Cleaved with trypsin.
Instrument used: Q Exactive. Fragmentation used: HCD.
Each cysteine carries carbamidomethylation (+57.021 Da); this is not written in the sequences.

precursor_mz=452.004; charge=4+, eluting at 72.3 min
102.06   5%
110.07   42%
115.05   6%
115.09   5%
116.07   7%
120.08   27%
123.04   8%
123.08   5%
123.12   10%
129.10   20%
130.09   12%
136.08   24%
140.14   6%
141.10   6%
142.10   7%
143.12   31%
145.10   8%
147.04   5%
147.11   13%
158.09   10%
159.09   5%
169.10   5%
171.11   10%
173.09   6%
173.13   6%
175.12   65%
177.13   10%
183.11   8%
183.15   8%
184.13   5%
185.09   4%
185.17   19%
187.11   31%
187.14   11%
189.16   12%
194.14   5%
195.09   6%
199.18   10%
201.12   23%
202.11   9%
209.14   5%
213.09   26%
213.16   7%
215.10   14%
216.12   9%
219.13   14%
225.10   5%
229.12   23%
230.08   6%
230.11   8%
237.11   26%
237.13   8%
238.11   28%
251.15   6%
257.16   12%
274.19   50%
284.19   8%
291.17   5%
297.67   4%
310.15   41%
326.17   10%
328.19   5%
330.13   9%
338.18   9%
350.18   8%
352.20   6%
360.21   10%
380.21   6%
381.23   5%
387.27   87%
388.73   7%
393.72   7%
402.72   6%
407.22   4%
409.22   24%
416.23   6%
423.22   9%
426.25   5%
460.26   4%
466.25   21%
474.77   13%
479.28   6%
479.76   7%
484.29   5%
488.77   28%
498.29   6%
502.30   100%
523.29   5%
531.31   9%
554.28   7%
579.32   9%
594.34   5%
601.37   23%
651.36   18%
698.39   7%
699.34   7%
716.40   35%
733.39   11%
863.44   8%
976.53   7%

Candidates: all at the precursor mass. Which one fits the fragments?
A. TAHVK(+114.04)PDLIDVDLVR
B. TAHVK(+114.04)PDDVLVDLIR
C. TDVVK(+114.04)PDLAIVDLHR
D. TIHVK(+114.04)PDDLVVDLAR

Which one? A, TAHVK(+114.04)PDLIDVDLVR.

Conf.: confident, 99%
Assignments:
immonium H: 110.07
a2: 145.10
y1-NH3: 158.09
b2: 173.09
y1: 175.12
int(PD-CO): 185.09
int(LV-CO): 185.17
int(DV-CO): 187.11
y3^2: 194.14
int(DL-CO): 201.12
int(HV-CO): 209.14
int(PD): 213.09
int(LV): 213.16
int(DV): 215.10
int(DL): 229.12
int(HV): 237.13
y2-NH3: 257.16
y2: 274.19
b3: 310.15
int(PDL): 326.17
int(IDV): 328.19
int(DVD): 330.13
a4: 381.23
y3: 387.27
b4: 409.22
b7-H2O^2: 423.22
int(HVK(+114.04)): 479.28
b8-H2O^2: 479.76
y4-H2O: 484.29
b8^2: 488.77
y4: 502.30
int(PDLID): 554.28
y5: 601.37
b5: 651.36
y6-H2O: 698.39
y6: 716.40
b7: 863.44
b8: 976.53